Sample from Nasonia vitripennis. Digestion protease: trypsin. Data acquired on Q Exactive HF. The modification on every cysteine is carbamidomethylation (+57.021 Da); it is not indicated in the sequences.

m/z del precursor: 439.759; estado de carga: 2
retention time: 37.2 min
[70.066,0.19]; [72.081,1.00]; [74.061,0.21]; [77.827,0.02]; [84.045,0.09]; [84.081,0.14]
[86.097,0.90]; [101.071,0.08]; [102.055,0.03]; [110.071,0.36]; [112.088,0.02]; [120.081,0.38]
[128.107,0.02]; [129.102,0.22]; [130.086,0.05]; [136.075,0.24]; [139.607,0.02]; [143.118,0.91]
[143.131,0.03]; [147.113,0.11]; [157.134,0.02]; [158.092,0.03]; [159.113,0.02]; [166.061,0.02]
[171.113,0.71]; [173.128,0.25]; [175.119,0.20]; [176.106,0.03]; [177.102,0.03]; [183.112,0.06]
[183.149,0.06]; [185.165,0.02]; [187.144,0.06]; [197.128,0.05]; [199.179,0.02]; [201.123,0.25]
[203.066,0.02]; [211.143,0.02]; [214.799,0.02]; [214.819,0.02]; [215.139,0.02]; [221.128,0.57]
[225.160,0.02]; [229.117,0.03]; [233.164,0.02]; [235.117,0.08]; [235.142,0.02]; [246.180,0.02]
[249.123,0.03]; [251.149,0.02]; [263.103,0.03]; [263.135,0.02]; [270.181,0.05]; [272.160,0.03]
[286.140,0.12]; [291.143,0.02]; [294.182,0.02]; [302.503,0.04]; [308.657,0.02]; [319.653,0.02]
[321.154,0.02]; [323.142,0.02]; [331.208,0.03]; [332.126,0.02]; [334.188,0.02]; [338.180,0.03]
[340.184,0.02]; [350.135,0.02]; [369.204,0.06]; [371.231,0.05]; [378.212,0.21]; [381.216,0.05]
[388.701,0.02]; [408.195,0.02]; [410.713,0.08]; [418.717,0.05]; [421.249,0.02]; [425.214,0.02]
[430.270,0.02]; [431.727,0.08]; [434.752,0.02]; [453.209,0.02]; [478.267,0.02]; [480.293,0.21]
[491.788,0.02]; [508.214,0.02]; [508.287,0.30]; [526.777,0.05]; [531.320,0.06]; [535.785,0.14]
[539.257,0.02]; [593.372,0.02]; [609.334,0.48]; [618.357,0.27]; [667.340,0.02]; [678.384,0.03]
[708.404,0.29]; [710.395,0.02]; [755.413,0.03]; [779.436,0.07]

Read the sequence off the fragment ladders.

Given a precursor m/z of 439.759 and a charge of 2+, the neutral mass equals 877.503 Da.

Stepping through the y ions from the C-terminus, beginning from water plus a proton (19.018):
y1 175.119: +156.101 = R
y2 338.180: +163.061 = Y
y4 508.287: +170.107 = a gap that may be A + V, or G + L/I (this step gives no order)
y5 609.334: +101.047 = T
y6 708.404: +99.070 = V
y7 779.436: +71.032 = A
Delta (MH+ - last y): 99.07 = V

b ladder as read from the N-terminus, with a proton (1.007) as the base:
b2 171.113: +170.106 = a gap that may be A + V, or G + L/I (this step gives no order)
b3 270.181: +99.068 = V
b4 371.231: +101.050 = T

Reading, N- to C-terminus: VAVT<170.107>YR (unresolved stretches are given as masses).

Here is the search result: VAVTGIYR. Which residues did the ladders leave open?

The gap of 170.107 is GI, calculated 170.106.
Peptide mass: 877.502 Da (calculated).

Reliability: 99%
Ion assignments: Imm-V (72.08), a2 (143.12), Imm-L/I (86.10), b2 (171.11), y5 (609.33), y4 (508.29), y6 (708.40), internal VT-CO (173.13), internal VT (201.12), Imm-Y (136.08), Imm-T (74.06), y1 (175.12), y7 (779.44), internal VT-H2O (183.11), b3 (270.18), y7-H2O(2+) (381.22), b4 (371.23), y2 (338.18), internal AVT (272.16), y1-NH3 (158.09), y2-NH3 (321.15), Imm-R-NH3 (112.09)